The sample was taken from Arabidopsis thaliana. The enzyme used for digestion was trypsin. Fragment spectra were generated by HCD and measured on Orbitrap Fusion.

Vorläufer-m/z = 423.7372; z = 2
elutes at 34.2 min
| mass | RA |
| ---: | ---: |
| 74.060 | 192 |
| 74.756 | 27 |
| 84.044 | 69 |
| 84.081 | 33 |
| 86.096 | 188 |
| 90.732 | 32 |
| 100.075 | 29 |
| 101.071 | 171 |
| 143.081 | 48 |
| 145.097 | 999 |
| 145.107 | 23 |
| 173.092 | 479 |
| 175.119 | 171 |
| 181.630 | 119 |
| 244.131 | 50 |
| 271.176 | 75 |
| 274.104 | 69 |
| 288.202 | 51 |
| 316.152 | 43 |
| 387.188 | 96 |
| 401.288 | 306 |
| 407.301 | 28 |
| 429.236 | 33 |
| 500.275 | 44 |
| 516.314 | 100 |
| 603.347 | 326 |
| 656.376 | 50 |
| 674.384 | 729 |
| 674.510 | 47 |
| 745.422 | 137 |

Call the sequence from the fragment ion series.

The precursor has m/z 423.7372 and charge 2+, which gives a neutral mass of 845.460 Da.

y series, reading in from the C-terminus, initial value water plus a proton (19.018):
y1 175.119: +156.101 = R
y2 288.202: +113.083 = L/I
y3 401.288: +113.086 = L/I
y4 516.314: +115.026 = D
y5 603.347: +87.033 = S
y6 674.384: +71.037 = A
y7 745.422: +71.038 = A
Gap between the last y ion and the whole peptide (MH+): 101.05 = T

b series | from N-terminus | start H+ (1.007):
b2 173.092: +172.085 = possibly A + T
b3 244.131: +71.039 = A

The peptide matched here is TAASDLIR; its mass is calculated as 845.461 Da. These steps cannot tell L from I.

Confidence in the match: confident
Assigned peaks: {"a(1)": 74.060, "imm(L/I)": 86.096, "int. AA": 143.081, "a(2)": 145.097, "b(2)": 173.092, "y(1)": 175.119, "b(3)": 244.131, "y(2)-NH3": 271.176, "int. ASD": 274.104, "y(2)": 288.202, "int. SDL": 316.152, "int. ASDL": 387.188, "y(3)": 401.288, "int. SDLI": 429.236, "y(4)": 516.314, "y(5)": 603.347, "y(6)-H2O": 656.376, "y(6)": 674.384, "y(7)": 745.422}